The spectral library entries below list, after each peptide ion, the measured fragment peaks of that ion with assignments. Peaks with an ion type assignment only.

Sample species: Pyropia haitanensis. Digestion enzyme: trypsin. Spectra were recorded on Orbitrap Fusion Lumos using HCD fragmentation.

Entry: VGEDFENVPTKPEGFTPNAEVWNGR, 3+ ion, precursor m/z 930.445
157.0969	6	b2
171.1130	7	int(PT-CO)
187.0711	7	int(GE)
199.1083	11	int(PT)
212.1022	6	int(PN)
230.1492	8	int(TK)
302.0986	13	int(GED)
327.2041	32	int(PTK)
401.1746	10	b4
521.7654	8	y9++
532.2619	28	y4
553.2980	6	int(PTKPE)
631.3330	24	y5
677.2788	7	b6
760.3787	15	y6
774.3051	17	b7-NH3
787.3754	7	y14++
791.3248	11	b7
831.4214	21	y7
851.4161	10	y15++
873.3644	6	b8-NH3
890.4005	15	b8
941.9619	9	y17-NH3++
945.4539	20	y8
950.4822	36	y17++
1042.5103	100	y9
1121.5438	7	y20++
1143.5626	20	y10
1347.6609	22	y12
1476.7050	8	y13
1555.7458	6	y14-H2O
1556.7212	10	y14-NH3
1573.7378	81	y14
Confidence: 99%

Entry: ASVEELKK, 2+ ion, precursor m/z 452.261
129.1020	39	y1-H2O
130.0858	8	y1-NH3
131.0812	30	a2
141.0661	1	b2-H2O
147.1126	14	y1
159.0766	28	b2
159.1126	37	int(SV-CO)
169.0975	2	int(SV-H2O)
187.1077	13	int(SV)
201.1235	8	int(VE-CO)
229.1185	12	int(VE)
240.1346	17	b3-H2O
241.0819	2	int(EE-H2O)
242.1867	17	int(LK)
257.1978	6	y2-H2O
259.0930	13	int(EE)
275.2084	27	y2
314.6884	3	y5-H2O++
316.1511	4	int(SVE)
323.6933	2	y5++
353.2193	1	int(ELK-H2O)
354.1675	3	int(EEL-H2O)
358.1616	19	int(VEE)
369.1766	2	b4-H2O
370.2801	1	y3-H2O
371.2308	3	int(ELK)
372.1777	8	int(EEL)
373.2272	20	y6++
387.1871	2	b4
388.2927	20	y3
407.7382	4	y7-H2O++
416.7432	25	y7++
443.2520	5	p-H2O++
445.1946	9	int(SVEE)
471.2442	6	int(VEEL)
498.2170	2	b5-H2O
499.3250	8	y4-H2O
516.2313	2	b5
517.3358	31	y4
628.3674	21	y5-H2O
646.3782	100	y5
727.4362	2	y6-H2O
745.4473	51	y6
814.4656	3	y7-H2O
832.4781	29	y7
Confidence: 99%

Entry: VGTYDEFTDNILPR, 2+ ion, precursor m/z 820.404
136.0753	45	immonium Y
175.1191	29	y1
240.1350	26	b3-H2O
272.1713	50	y2
385.2608	34	y3
828.4639	46	y7
975.5302	74	y8
1104.5653	39	y9
1219.6039	100	y10
1382.6621	32	y11
Confidence: 99%

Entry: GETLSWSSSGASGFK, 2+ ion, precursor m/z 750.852
159.0916	23	immonium W
187.0721	25	b2
201.1230	10	int(LS)
216.1011	13	int(SGA)
270.1099	35	b3-H2O
288.1221	37	b3
509.2671	13	y5
566.2871	22	y6
653.3329	21	y7
740.3634	38	y8
827.3941	92	y9
1013.4748	58	y10
1082.5049	12	y11-H2O
1100.5034	100	y11
1213.5841	14	y12
Confidence: 99%